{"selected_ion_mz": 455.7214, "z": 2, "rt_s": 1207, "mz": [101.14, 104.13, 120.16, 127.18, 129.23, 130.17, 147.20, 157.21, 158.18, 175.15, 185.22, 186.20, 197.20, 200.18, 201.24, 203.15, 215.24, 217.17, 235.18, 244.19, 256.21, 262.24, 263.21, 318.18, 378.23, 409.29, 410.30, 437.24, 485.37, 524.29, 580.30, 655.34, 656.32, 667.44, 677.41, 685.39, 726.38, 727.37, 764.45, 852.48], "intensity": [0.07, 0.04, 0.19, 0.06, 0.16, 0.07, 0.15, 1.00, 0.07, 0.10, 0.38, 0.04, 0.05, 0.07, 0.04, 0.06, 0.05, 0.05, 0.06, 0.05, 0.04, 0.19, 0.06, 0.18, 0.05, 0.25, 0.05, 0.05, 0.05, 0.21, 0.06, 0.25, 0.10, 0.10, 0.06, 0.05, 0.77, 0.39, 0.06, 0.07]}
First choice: ALAMDFDK
Assignment confidence: 99%
Could also be: n/a
Share of listed intensity explained: 74%; Backbone bonds with an ion: 6 of 7; From protein: Elongation factor 2 (fusA, A9A4F5); Species: Nitrosopumilus maritimus; Measured neutral mass: 909.428 Da
Ion assignments: 104.13 (imm(M)) | 120.16 (imm(F)) | 129.23 (y1-H2O) | 147.20 (y1) | 157.21 (a2) | 185.22 (b2) | 244.19 (y2-H2O) | 256.21 (b3) | 262.24 (y2) | 409.29 (y3) | 410.30 (y3 13C) | 524.29 (y4) | 655.34 (y5) | 656.32 (y5 13C) | 726.38 (y6) | 727.37 (y6 13C) | 764.45 (b7)

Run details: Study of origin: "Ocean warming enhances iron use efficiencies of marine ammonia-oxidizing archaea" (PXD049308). Taxonomy: Nitrosopumilus maritimus SCM1. Sample details: strain: SCM1; material: whole cells; medium: trace metal clean medium with 1 mM ammonia. The protease used was trypsin. The spectra were recorded on Orbitrap Fusion. Fragment masses are of low resolution, good to about 0.5 m/z.